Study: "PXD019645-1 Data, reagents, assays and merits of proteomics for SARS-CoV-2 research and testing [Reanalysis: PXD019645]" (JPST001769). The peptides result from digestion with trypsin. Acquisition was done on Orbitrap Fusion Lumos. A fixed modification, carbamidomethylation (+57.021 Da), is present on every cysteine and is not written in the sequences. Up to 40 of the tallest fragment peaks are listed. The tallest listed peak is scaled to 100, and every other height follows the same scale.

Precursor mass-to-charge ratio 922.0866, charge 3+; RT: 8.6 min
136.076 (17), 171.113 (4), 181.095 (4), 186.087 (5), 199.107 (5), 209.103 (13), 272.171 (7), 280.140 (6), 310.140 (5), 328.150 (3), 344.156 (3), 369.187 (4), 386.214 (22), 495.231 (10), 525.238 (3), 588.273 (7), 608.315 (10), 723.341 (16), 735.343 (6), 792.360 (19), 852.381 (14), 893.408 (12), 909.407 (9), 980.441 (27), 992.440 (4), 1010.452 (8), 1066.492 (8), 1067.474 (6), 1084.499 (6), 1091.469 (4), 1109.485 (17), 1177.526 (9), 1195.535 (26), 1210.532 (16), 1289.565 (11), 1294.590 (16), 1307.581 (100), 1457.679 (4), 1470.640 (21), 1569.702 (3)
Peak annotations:
* 136.076 = Imm-Y
* 171.113 = internal PT-CO
* 181.095 = internal PT-H2O
* 186.087 = internal GQ
* 199.107 = internal PT
* 209.103 = b2
* 272.171 = y2
* 280.140 = b3
* 310.140 = internal PTE-H2O
* 328.150 = internal PTE
* 344.156 = internal GTGQ
* 369.187 = y3-NH3
* 386.214 = y3
* 495.231 = b6
* 525.238 = b12-H2O²⁺
* 588.273 = y5
* 608.315 = b7
* 723.341 = b8
* 735.343 = y6
* 792.360 = y7
* 852.381 = b9
* 893.408 = y8
* 909.407 = b10
* 980.441 = y9
* 992.440 = b11-H2O
* 1010.452 = b11
* 1067.474 = b12
* 1091.469 = y10-H2O
* 1109.485 = y10
* 1177.526 = b13-H2O
* 1195.535 = b13
* 1210.532 = y11
* 1289.565 = y12-H2O
* 1294.590 = b14
* 1307.581 = y12
* 1457.679 = b15
* 1470.640 = y13
* 1569.702 = y14
Ranked matches:
1. AHASGALDEGTGQVYPTESTGFSDNPR (very high)
Modifications: none; Chemical formula: C116H174N34O45; Calculated monoisotopic mass: 2763.2372 Da; Mass error: +0.3 ppm; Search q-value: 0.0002; Precursor neutral mass: 2763.238 Da; Residues whose order the peaks leave open: A1-H2, S4-A6, S23-D24, P26-R27